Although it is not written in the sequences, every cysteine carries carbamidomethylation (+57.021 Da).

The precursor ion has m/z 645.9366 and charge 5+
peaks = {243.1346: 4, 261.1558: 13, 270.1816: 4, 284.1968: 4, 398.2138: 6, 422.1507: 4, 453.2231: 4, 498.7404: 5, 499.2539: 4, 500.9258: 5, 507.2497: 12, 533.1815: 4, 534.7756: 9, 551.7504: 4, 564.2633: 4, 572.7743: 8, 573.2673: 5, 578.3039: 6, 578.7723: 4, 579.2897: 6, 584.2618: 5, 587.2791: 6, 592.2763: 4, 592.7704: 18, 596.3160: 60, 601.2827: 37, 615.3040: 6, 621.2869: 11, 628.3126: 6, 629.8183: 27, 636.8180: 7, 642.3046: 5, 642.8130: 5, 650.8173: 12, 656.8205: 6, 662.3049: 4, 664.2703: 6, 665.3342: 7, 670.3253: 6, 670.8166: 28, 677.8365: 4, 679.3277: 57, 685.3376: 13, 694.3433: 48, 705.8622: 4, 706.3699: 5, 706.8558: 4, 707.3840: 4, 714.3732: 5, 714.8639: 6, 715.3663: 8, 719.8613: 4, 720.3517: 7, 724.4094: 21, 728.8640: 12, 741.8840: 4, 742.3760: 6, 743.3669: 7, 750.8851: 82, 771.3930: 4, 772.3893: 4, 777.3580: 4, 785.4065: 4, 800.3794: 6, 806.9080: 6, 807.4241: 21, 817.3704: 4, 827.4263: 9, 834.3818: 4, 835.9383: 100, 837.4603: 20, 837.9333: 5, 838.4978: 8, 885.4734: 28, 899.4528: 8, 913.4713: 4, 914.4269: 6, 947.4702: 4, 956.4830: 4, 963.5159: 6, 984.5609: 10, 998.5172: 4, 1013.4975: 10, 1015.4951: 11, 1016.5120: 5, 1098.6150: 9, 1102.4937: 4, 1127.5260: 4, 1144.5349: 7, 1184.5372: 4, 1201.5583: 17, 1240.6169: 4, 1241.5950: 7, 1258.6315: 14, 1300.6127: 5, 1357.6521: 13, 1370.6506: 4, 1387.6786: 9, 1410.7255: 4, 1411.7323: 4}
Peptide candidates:
  VGCQLRANNMGVGVVGIIECNFLKPTHNK	0.99
Mods: only the fixed ones | Calculated monoisotopic mass: 3224.6369 Da | Precursor error: +3.0 ppm | Explained intensity: 76% | Backbone bonds with an ion: 20 of 28 | Protein: MORC family CW-type zinc finger protein 3 (MORC3, Q14149) | Residues: 330-358 | Taxon: Homo sapiens | Residues whose order the peaks leave open: V1-R6, F22-L23, P25-T26, N28-K29
What each peak is: internal IE = 243.1346; y2 = 261.1558; internal VGI = 270.1816; internal GII = 284.1968; y3 = 398.2138; internal CNF = 422.1507; b9-17(2+) = 498.7404; y12(3+) = 500.9258; b9(2+) = 507.2497; b10-17(2+) = 564.2633; b10(2+) = 572.7743; y5-18 = 578.3039; y5-17 = 579.2897; b11-18(2+) = 592.2763; b11-17(2+) = 592.7704; y5 = 596.3160; b11(2+) = 601.2827; y10(2+) = 629.8183; b12-17(2+) = 642.3046; b12(2+) = 650.8173; b13-18(2+) = 670.3253; b13-17(2+) = 670.8166; b13(2+) = 679.3277; y11-18(2+) = 685.3376; y11(2+) = 694.3433; y6-17 = 707.3840; b6 = 714.3732; b14-18(2+) = 719.8613; b14-17(2+) = 720.3517; y6 = 724.4094; b14(2+) = 728.8640; y12-18(2+) = 741.8840; y12-17(2+) = 742.3760; y12(2+) = 750.8851; b7 = 785.4065; b16(2+) = 806.9080; y13(2+) = 807.4241; y14-17(2+) = 827.4263; y14(2+) = 835.9383; y15(2+) = 885.4734; b8 = 899.4528; y17(2+) = 963.5159; y8 = 984.5609; b9 = 1013.4975; y9 = 1098.6150; b10 = 1144.5349; b11-17 = 1184.5372; b11 = 1201.5583; y10-18 = 1240.6169; y10 = 1258.6315; b12 = 1300.6127; b13 = 1357.6521; y11-17 = 1370.6506; y11 = 1387.6786

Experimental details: The sample is from Homo sapiens. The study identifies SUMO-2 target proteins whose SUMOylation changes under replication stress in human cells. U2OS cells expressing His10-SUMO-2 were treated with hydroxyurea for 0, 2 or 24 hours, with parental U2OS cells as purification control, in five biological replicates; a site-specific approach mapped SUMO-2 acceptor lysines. Sample details: strain: U2OS; treatment: untreated; time: 0 h; extract: His10-SUMO-2 conjugate purification (denaturing). The proteins had been digested by trypsin. Ions fragmented via HCD.